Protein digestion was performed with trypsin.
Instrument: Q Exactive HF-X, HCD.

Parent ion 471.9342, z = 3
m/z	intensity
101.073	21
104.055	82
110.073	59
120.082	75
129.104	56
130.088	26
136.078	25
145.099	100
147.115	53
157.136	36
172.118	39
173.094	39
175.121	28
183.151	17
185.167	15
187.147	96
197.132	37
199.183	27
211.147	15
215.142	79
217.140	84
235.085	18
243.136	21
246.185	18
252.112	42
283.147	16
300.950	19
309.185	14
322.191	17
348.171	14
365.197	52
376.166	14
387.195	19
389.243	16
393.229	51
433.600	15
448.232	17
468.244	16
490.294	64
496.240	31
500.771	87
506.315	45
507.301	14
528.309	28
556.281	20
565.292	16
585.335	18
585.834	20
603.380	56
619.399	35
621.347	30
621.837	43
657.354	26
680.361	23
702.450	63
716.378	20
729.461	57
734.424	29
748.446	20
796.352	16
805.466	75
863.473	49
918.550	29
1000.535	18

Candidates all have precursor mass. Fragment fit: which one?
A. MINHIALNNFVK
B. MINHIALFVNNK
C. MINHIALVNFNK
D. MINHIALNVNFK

Option A.

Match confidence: 0.99
Ion assignments:
  104.055 imm(M)
  110.073 imm(H)
  120.082 imm(F)
  129.104 y1-H2O
  130.088 y1-NH3
  147.115 y1
  197.132 y3++
  217.140 a2
  246.185 y2
  322.191 int. HIA
  365.197 int. INH
  376.166 int. NNF
  468.244 a4
  496.240 b4
  507.301 y4
  528.309 y9++
  585.335 y10++
  585.834 y10++ 13C
  621.347 y5
  680.361 b6
  734.424 y6
  805.466 y7
  918.550 y8